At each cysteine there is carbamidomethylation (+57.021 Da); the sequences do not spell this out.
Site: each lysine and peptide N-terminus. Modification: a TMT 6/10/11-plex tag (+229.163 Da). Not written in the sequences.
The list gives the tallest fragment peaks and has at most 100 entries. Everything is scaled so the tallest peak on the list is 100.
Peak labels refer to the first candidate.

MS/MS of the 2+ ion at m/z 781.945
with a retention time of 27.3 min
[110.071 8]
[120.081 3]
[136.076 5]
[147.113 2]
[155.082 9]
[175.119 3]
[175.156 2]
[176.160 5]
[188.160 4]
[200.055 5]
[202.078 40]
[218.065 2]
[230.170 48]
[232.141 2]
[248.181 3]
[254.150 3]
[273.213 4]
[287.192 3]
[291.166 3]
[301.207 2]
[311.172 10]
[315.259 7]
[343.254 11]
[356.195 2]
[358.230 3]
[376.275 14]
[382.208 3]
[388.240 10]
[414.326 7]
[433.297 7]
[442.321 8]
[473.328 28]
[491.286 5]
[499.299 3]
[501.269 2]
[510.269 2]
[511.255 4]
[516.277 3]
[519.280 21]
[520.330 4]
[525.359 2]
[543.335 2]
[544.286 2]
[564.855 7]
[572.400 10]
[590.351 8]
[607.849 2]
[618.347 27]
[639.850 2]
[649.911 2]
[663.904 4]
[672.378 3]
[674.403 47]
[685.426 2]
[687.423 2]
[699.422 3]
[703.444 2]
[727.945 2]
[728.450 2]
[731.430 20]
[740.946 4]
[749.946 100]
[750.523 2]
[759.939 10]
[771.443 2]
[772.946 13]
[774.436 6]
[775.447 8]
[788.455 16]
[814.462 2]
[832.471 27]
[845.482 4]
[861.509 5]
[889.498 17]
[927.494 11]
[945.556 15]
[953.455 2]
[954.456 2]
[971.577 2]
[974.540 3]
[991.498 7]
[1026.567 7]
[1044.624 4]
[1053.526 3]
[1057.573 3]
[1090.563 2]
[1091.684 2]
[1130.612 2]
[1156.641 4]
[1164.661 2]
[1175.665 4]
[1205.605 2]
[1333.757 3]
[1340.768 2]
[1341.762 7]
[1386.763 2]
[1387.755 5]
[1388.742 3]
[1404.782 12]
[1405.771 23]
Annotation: 230.170 -> whole tag, 287.192 -> b1, 376.275 -> y1, 388.240 -> b2, 433.297 -> y2, 491.286 -> a3, 501.269 -> b3-H2O, 519.280 -> b3, 520.330 -> y3, 590.351 -> a4, 618.347 -> b4, 674.403 -> y5, 731.430 -> b5, 772.946 -> precursor-H2O²⁺, 775.447 -> y6, 788.455 -> b6, 814.462 -> y7-H2O, 832.471 -> y7, 861.509 -> a7, 889.498 -> b7, 945.556 -> y8, 1044.624 -> y9, 1130.612 -> b10, 1175.665 -> y10
Sequences that fit:
- GTMVIGTPGSGK | high, 90%
Modified residues: only the fixed ones; Calculated monoisotopic mass: 1561.8904 Da; Explained intensity: 40%; Bonds covered: 10 of 11; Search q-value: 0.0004; Protein match: Type IV secretion-system coupling protein DNA-binding domain-containing protein (SAMN05421785_11286, A0A1N7QJ48); Protein positions: 202-213; Order not fixed by the main ion series: P8-G9

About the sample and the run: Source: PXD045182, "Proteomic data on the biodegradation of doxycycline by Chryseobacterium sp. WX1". Source organism: Chryseobacterium sp. P567. The sample: strain: WX1; material: cells; time: 24 h; medium: doxycycline degradation medium. The digest was prepared with trypsin. Spectra from Orbitrap Exploris 480, fragmentation method HCD.